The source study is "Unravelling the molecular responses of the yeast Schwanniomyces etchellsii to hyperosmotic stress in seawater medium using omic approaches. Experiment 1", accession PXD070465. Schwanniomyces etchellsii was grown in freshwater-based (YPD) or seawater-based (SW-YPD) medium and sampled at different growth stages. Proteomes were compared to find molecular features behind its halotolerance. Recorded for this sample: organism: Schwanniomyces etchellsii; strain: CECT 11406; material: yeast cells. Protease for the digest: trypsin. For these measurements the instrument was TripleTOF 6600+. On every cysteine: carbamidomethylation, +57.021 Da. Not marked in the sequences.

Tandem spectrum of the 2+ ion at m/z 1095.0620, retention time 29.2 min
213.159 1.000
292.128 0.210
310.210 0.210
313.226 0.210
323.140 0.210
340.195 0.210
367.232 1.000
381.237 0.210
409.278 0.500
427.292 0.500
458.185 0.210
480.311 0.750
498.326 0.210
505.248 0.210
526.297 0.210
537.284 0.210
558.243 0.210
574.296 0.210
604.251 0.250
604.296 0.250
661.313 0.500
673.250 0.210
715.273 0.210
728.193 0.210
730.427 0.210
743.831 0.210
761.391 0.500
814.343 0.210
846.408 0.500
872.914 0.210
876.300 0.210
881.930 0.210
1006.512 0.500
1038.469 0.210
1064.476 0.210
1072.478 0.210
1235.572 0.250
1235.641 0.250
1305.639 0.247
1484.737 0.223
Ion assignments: 604.296 (y5); 661.313 (y6); 1006.512 (y9); 1305.639 (y12); 846.408 (y16^2); 881.930 (y17^2); 213.159 (b2); 427.292 (b4); 498.326 (b5); 872.914 (y17-18^2); 409.278 (b4-18); 480.311 (b5-18); 458.185 (internal-VNED)
Interpretation: VIITAPSSDAPMFVVGVNEDK (0.90)
Intensity explained: 45%
Bond coverage: 7 of 20
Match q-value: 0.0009
Precursor neutral mass: 2188.109 Da
Residues whose order the peaks leave open: V1-I2, I3-T4, P6-D9, A10-M12, F13-V15, V17-K21